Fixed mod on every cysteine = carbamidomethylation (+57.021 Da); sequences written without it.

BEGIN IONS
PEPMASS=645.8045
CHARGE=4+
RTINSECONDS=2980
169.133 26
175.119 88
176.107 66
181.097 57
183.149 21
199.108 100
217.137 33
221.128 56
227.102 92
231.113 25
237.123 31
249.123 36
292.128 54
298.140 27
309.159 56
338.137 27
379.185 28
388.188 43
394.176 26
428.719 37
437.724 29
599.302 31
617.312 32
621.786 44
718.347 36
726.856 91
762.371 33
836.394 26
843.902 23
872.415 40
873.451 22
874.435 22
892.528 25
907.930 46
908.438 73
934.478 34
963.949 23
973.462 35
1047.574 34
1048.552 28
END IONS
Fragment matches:
175.119  y(1)
199.108  int. PE-CO
221.128  a(2)
227.102  int. PE
231.113  b(2)-H2O
249.123  b(2)
292.128  int. YQ
298.140  int. PEA
309.159  y(5) 2+
394.176  b(3)-H2O
599.302  y(5)-H2O
617.312  y(5)
621.786  y(10) 2+
718.347  y(12)-NH3 2+
726.856  y(12) 2+
762.371  y(13) 2+
843.902  y(14) 2+
872.415  y(15) 2+
907.930  y(16) 2+
908.438  y(16) 2+ isotope
963.949  y(17)-NH3 2+
Possible identities:
#1 FTYQPEAGYAPIHEIMDGRNDR (high)
Molecular formula: C113H166N32O36S | Precursor error: +1.0 ppm | Cleavages seen: 9 of 21 | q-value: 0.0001 | Species: Madurella mycetomatis | Observed mass: 2579.189 Da | Residues whose order the peaks leave open: F1-T2, Y3-E6, P11-I12, H13-D17, G18-D21

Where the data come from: Species of origin: Madurella mycetomatis. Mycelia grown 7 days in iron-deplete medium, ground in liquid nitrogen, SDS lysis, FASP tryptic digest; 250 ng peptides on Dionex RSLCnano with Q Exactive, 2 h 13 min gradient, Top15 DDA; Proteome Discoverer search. Proteins were digested with trypsin. Acquisition details: instrument Q Exactive, fragmentation HCD.